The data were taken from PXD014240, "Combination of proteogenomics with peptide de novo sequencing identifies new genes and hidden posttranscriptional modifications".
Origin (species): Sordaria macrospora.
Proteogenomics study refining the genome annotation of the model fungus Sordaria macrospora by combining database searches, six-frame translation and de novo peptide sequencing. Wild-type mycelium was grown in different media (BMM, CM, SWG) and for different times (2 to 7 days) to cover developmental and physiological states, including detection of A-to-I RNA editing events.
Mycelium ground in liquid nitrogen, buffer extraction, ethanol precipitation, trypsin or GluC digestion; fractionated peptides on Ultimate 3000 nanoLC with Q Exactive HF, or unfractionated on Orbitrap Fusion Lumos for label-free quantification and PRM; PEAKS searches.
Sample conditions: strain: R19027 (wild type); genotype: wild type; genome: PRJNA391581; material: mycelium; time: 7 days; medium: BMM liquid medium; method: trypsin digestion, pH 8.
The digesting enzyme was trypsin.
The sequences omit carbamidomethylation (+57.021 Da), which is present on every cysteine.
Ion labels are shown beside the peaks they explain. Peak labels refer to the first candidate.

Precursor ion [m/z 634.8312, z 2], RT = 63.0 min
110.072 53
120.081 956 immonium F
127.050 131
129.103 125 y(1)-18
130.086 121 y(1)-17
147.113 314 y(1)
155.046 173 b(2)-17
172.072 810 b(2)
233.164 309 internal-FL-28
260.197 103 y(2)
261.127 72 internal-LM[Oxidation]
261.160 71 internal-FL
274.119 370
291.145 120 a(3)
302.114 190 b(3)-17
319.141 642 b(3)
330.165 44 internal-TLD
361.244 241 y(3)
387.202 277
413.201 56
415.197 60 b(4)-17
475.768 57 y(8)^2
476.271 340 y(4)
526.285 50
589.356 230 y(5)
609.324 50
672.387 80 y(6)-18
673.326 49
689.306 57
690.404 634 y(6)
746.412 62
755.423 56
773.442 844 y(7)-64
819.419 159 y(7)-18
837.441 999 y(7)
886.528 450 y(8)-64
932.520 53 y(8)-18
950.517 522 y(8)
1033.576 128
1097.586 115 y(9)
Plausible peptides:
1) GNFLM[Oxidation]TLDTIK: secure, 99%
Modified residues: oxidation on M5
Formula: C56H93N13O18S
Monoisotopic mass: 1267.6482 Da
Backbone bonds with an ion: 9 of 10
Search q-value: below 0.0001
Protein: Uncharacterized protein (SMACR_12813, A0A8S8ZU19)
Location: 83-93
Neutral mass: 1267.648 Da
Residues the ladder does not order: G1-N2